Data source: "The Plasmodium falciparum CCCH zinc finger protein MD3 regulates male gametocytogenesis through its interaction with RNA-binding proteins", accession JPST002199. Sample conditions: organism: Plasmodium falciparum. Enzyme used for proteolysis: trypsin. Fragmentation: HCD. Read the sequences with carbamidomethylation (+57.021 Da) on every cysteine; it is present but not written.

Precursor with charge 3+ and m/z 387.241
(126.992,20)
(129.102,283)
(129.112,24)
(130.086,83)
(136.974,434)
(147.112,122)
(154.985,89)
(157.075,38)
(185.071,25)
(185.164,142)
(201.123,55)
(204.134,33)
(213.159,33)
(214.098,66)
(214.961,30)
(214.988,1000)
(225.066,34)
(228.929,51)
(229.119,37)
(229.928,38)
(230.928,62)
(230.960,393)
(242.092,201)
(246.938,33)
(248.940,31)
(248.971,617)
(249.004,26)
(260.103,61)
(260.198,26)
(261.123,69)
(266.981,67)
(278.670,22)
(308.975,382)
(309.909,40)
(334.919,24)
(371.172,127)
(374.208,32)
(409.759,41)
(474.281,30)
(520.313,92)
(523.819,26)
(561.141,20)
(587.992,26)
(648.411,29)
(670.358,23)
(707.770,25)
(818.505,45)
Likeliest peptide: LVEGIKPYIK
Confidence in the match: 90%
Could also be: none
Modified residues: none; Explained intensity: 18%; Bond coverage: 7 of 9; Observed mass: 1158.701 Da; Order not shown by the fragments: G4-I5, P7-Y8
Annotated peaks: 129.102 -> y1-H2O; 130.086 -> y1-NH3; 147.112 -> y1; 185.164 -> a2; 213.159 -> b2; 260.198 -> y2; 409.759 -> y7²⁺; 474.281 -> y8²⁺; 520.313 -> y4; 523.819 -> y9²⁺; 648.411 -> y5; 818.505 -> y7